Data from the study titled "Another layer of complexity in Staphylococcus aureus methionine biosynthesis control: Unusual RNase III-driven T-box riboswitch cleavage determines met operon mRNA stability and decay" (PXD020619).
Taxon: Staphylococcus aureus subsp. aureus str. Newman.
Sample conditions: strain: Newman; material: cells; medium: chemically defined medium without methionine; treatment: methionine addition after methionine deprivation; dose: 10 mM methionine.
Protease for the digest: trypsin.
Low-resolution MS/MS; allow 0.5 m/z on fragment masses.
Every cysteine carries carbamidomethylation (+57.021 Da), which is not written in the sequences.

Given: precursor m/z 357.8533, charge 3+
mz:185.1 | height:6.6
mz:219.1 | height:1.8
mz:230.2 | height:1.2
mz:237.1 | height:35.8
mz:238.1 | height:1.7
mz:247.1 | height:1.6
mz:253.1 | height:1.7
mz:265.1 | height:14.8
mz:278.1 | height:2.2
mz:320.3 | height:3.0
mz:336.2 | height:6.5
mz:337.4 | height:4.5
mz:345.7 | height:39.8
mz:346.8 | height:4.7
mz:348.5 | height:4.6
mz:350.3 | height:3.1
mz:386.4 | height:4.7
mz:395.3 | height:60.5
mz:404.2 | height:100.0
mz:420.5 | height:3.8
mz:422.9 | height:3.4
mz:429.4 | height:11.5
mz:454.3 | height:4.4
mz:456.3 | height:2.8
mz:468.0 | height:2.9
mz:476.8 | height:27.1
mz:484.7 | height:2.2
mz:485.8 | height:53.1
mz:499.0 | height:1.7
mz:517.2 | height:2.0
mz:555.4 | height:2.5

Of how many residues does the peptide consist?
9 residues.

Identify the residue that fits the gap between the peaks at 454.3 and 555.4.
The residue matching the gap of 101.1 is threonine (T), residue mass 101.0.

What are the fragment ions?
{"185.1": "y1 +R[+10.0083]", "454.3": "y4 +VGI", "555.4": "y5 +T", "278.1": "y5++", "404.2": "y7++ +DH", "485.8": "y8++ +Y", "265.1": "b2 +TY", "517.2": "b4 +DH", "395.3": "y7-H2O++", "476.8": "y8-H2O++", "237.1": "a2"}

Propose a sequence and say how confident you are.
TYDHTVGIR[+10.0083]
Probability correct: 99%

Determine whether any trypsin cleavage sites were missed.
Count: 0.

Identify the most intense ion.
At m/z 404.2 the ion is y7++, which denotes the last 7 residues (DHTVGIR), charge 2+.

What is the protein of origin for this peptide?
GMP synthase [glutamine-hydrolyzing] (guaA, A6QE71), residues 453 to 461.

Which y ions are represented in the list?
y1, y4, y5, y7 and y8.